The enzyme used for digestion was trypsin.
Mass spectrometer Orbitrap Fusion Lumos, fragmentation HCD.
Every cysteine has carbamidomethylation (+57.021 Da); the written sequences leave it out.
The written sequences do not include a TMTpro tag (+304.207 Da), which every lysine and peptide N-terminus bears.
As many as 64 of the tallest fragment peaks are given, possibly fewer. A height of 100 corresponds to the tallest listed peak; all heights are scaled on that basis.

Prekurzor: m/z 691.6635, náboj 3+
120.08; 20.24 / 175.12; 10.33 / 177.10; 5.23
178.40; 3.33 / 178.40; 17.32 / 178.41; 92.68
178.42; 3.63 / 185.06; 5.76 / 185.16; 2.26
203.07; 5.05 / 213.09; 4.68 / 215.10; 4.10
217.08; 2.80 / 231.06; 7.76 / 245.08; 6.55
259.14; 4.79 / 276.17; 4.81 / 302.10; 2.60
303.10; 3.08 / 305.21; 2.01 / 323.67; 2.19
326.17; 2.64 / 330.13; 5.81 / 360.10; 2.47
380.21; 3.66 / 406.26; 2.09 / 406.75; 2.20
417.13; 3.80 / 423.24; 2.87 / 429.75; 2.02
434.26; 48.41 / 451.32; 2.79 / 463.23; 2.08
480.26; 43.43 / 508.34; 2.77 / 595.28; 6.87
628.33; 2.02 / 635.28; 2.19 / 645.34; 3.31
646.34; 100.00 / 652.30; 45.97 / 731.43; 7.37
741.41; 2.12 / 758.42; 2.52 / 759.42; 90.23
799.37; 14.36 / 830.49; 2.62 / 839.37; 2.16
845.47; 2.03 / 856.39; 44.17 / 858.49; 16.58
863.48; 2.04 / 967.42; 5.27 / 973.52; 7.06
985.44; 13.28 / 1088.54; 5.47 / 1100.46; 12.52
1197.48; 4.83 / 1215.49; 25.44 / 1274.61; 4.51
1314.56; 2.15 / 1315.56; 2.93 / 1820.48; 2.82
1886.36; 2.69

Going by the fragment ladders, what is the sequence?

The precursor's neutral mass is 2071.969 Da, given m/z 691.6635 and charge 3+.

y ions: C-terminus first, starting mass water plus a proton (19.018):
y1 175.12: +156.10 = R
y2 276.17: +101.05 = T
y3 423.24: +147.07 = F
y4 480.26: +57.02 = G
y5 595.28: +115.02 = D
y6 652.30: +57.02 = G
y7 799.37: +147.07 = F
y8 856.39: +57.02 = G
y9 985.44: +129.05 = E
y10 1100.46: +115.02 = D
y11 1215.49: +115.03 = D
y12 1314.56: +99.07 = V
Taking the last y ion from MH+ leaves 758.42 = a stretch that the mass alone does not identify

The b-ion series, read from the N-terminus, with a start of 1.007 (one proton):
b1 434.26: +433.25 = E with the terminal +304.21
b3 646.34: +212.08 = tentatively D + P, order unknown
b4 759.42: +113.08 = L/I
b5 858.49: +99.07 = V
b6 973.52: +115.03 = D
b7 1088.54: +115.02 = D
b(n) 1274.61: +186.07 = tentatively W, or A + D, or E + G, order unknown

That gives E[212.08 Da]LVDDEGFGDGFTR; these steps do not settle the rest. Read L as L or I.

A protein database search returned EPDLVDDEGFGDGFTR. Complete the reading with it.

212.08 = PD (calculated 212.080)
The whole peptide comes to 2071.966 Da, against 2071.969 measured.

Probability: 0.99
Matched peaks: 175.12 [y1 +R], 276.17 [y2 +T], 423.24 [y3 +F], 480.26 [y4 +G], 595.28 [y5 +D], 652.30 [y6 +G], 799.37 [y7 +F], 856.39 [y8 +G], 985.44 [y9 +E], 1100.46 [y10 +D], 1215.49 [y11 +D], 1314.56 [y12 +V], 434.26 [b1 +E], 646.34 [b3 +PD], 759.42 [b4 +L], 858.49 [b5 +V], 973.52 [b6 +D], 1088.54 [b7 +D], 1274.61 [b9 +EG], 259.14 [y2-NH3], 463.23 [y4-NH3], 635.28 [y6-NH3], 839.37 [y8-NH3], 967.42 [y9-H2O], 1197.48 [y11-H2O], 628.33 [b3-H2O], 741.41 [b4-H2O], 406.26 [a1], 731.43 [a4], 830.49 [a5], 203.07 [int(DD-CO)], 213.09 [int(PD)], 215.10 [int(VD)], 217.08 [int(DE-CO)], 231.06 [int(DD)], 245.08 [int(DE)], 302.10 [int(DEG)], 326.17 [int(PDL)], 330.13 [int(VDD)], 360.10 [int(DDE)], 417.13 [int(DDEG)], 120.08 [Imm-F], 305.21 [cleaved tag], 1315.56 [y12 13C]